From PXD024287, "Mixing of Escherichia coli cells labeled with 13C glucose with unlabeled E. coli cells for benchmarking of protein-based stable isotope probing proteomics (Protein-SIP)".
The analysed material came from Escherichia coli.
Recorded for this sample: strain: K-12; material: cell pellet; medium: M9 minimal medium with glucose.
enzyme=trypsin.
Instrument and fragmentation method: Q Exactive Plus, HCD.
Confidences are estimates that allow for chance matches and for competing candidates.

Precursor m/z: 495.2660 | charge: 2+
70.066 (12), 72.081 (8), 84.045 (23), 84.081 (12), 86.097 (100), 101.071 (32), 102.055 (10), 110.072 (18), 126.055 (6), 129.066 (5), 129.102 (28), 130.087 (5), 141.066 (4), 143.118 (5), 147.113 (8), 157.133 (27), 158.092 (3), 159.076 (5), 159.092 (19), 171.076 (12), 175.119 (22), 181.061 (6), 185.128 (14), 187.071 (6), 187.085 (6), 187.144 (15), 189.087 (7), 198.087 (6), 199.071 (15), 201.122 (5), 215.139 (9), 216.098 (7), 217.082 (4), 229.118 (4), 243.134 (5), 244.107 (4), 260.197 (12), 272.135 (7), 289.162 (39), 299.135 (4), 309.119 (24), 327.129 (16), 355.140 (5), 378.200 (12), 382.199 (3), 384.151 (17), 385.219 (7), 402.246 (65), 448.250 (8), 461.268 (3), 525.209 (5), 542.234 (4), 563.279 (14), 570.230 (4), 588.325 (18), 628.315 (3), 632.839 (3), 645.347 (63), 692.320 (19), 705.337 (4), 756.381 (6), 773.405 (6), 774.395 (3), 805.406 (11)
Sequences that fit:
1) ALIEDSVSR: 99%
Modifications: none; Chemical formula: C41H72N12O16; Monoisotopic mass: 988.5189 Da; Matched intensity: 30%; Backbone bonds with an ion: 5 of 8; Observed mass: 988.517 Da
Explained peaks: imm V 72.081; imm E-18 84.045; imm L/I 86.097; imm E 102.055; a2 157.133; y1-17 158.092; y1 175.119; b2 185.128; y4 448.250; y5 563.279; y6 692.320; y7 805.406
Likely co-fragmented peptide: ESQGWLNR [z=2] - b2 217.082; y2 289.162; y3 402.246; y4 588.325; y5 645.347; y6 773.405